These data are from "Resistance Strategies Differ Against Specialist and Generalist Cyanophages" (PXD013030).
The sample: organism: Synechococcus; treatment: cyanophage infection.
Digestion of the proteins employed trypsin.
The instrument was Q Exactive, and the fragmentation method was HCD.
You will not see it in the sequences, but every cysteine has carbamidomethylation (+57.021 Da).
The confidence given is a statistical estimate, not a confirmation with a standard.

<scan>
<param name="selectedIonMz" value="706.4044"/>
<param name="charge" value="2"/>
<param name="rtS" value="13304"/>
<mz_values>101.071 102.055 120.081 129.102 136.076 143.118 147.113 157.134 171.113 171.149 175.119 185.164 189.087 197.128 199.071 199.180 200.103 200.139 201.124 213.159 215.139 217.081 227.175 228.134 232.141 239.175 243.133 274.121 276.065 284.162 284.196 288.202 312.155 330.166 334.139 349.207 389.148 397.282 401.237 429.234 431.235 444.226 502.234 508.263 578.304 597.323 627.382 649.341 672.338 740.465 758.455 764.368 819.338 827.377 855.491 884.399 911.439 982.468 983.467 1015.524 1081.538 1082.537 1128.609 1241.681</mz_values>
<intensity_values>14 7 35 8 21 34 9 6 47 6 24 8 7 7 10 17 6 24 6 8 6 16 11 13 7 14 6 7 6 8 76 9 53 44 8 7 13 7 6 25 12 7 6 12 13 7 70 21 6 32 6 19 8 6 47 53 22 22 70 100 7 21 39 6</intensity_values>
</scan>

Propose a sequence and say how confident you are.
{"GILLCDLPEILR": "confident, 99%"}

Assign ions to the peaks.
102.055 (E immonium), 143.118 (a2), 171.113 (b2), 175.119 (y1), 199.180 (int IL-28), 215.139 (int EI-28), 227.175 (int IL), 243.133 (int EI), 274.121 (int LC), 276.065 (int CD), 284.196 (b3), 288.202 (y2), 389.148 (int LCD), 397.282 (b4), 502.234 (int LLCD), 508.263 (y8^2+), 627.382 (y5), 672.338 (b6), 740.465 (y6), 855.491 (y7), 1015.524 (y8), 1128.609 (y9), 1241.681 (y10)

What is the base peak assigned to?
Ion y8 is the peak at m/z 1015.524: the last 8 residues (CDLPEILR), charge 1+.

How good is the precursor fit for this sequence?
The calculated m/z is 706.4025, so the error is +2.7 ppm.